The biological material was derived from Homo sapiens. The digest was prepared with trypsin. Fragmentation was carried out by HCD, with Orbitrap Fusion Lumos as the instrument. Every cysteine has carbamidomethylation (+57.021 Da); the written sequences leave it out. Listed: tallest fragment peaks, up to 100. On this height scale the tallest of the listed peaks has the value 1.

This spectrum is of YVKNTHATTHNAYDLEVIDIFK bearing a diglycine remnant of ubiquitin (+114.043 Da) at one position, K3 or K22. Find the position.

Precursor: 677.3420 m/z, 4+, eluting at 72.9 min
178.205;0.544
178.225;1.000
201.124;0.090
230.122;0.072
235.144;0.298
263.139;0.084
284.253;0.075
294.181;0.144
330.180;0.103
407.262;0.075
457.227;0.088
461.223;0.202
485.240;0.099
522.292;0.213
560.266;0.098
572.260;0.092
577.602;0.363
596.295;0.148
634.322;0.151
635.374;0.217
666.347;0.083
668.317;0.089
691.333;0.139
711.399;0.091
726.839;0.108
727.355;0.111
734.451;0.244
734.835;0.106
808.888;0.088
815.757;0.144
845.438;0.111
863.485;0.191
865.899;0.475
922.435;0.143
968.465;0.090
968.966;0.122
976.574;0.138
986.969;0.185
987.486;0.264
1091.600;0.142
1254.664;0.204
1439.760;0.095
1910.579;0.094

Ion evidence (b14+++ at 577.602, y6 at 734.451 and b14++ at 865.899) fits K3, not K22. YVK(gg)NTHATTHNAYDLEVIDIFK, with K3 as the site.

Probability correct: 99%
Peak identities: y2 (294.18) | y3 (407.26) | y4 (522.29) | y5 (635.37) | y6 (734.45) | y7 (863.49) | y8 (976.57) | y9 (1091.60) | y10 (1254.66) | y12 (1439.76) | b2 (263.14) | b10++ (634.32) | b11++ (691.33) | b11+++ (461.22) | b12++ (726.84) | b14++ (865.90) | b14+++ (577.60) | b15++ (922.44) | b16++ (986.97) | a2 (235.14) | int. DLEV (457.23)